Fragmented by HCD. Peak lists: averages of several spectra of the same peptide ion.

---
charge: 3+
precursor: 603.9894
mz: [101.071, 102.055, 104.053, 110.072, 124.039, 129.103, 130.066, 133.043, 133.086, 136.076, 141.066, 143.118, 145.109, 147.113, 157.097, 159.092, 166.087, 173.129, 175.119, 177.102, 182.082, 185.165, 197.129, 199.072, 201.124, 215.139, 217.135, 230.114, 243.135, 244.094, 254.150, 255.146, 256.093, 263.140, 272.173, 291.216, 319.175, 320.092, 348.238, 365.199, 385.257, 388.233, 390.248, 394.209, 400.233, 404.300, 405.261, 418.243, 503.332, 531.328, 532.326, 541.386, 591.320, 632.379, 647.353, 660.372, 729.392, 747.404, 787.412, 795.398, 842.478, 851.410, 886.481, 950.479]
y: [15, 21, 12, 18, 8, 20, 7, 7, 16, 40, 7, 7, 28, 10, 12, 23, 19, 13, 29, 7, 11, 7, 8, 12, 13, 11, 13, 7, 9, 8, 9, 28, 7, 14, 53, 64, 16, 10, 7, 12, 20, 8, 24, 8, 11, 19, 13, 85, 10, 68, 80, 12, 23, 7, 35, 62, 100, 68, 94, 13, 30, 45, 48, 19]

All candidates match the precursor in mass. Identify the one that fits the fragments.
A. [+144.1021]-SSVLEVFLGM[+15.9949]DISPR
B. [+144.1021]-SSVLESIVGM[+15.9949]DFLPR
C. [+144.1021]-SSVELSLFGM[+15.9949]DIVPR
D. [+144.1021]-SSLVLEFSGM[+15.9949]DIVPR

The answer is B, [+144.1021]-SSVLESIVGM[+15.9949]DFLPR. A count of matched b and y ions gives 6 for A, 12 for B, 7 for C and 4 for D.

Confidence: secure, 99%
Labelled peaks: b6-H2O at 729.392; y7-CH4SO at 787.412; b3 at 418.243; y4 at 532.326; b6 at 747.404; b4 at 531.328; b5 at 660.372; y2 at 272.173; y8-CH4SO at 886.481; y7 at 851.410; y5 at 647.353; b7-H2O at 842.478; y1 at 175.119; y2-NH3 at 255.146; cleaved tag at 145.109; a3 at 390.248; imm. E at 102.055; VG-CO internal at 129.103; y3 at 385.257; y8 at 950.479; b2 at 319.175; SI-CO internal at 173.129; SI internal at 201.124; imm. M at 104.053; VG internal at 157.097; b3-H2O at 400.233; LE-CO internal at 215.139; GM[+15.9949]D internal at 320.092; a4 at 503.332; LE internal at 243.135; a5 at 632.379